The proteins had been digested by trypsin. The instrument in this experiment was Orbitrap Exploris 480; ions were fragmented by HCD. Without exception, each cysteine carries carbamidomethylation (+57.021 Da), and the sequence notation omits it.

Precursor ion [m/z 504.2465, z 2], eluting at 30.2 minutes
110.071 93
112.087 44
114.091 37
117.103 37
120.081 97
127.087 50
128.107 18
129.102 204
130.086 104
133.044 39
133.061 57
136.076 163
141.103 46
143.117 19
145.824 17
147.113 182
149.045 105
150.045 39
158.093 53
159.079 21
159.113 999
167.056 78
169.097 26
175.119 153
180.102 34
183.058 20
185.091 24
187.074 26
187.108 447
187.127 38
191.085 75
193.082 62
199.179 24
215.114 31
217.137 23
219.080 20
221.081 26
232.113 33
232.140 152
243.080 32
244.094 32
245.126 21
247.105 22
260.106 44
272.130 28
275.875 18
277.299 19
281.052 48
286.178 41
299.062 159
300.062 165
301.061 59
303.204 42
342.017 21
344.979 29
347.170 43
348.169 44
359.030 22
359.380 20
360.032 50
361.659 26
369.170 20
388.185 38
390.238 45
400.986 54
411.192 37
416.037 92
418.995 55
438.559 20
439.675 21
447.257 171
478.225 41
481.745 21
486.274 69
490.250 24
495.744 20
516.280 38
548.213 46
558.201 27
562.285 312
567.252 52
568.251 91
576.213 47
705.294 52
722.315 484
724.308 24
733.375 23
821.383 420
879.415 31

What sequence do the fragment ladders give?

The precursor ion (m/z 504.2465, charge 2+) has a neutral mass of 1006.478 Da.

y ladder, read from the C-terminal end, beginning with water plus a proton (19.018):
y1 147.113: +128.095 = K
y? 303.204: +156.091 = a gap (could be R, or G + V, in either order)
y? 390.238: +87.034 = S
y? 447.257: +57.019 = G
y? 562.285: +115.028 = possibly D
y? 722.315: +160.030 = C(+57.02)
y? 821.383: +99.068 = V
The last y ion falls 186.10 short of MH+, which corresponds to a gap (could be S + V, in either order)

Reading the b ions from the N-terminus, with a proton (1.007) as the start:
b2 187.108: +186.101 = a gap (could be S + V, in either order)
b3 286.178: +99.070 = V
b? 705.294: +419.116 = an unread stretch
Interval from the last b ion to the full peptide (MH+ less H2O): 284.18 = a gap (could be K + R, in either order)

Reading, N- to C-terminus: [gap 186.101]VC[gap 115.028]GS[gap 156.091]K (unresolved stretches are given as masses).

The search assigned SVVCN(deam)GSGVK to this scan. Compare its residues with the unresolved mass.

SV weighs 186.100, for the gap of 186.101.
N(deam) weighs 115.027, for the gap of 115.028.
GV weighs 156.090, for the gap of 156.091.
The peptide's calculated mass is 1006.475 Da.

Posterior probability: 0.99
Fragment assignments:
mz,ion
147.113,y1
303.204,y3
390.238,y4
447.257,y5
562.285,y6
722.315,y7
361.659,y7^2
821.383,y8
411.192,y8^2
187.108,b2
286.178,b3
705.294,b7
129.102,y1-H2O
130.086,y1-NH3
169.097,b2-H2O
159.113,a2
232.113,internal VC-CO
260.106,internal VC
133.044,C(cam) immonium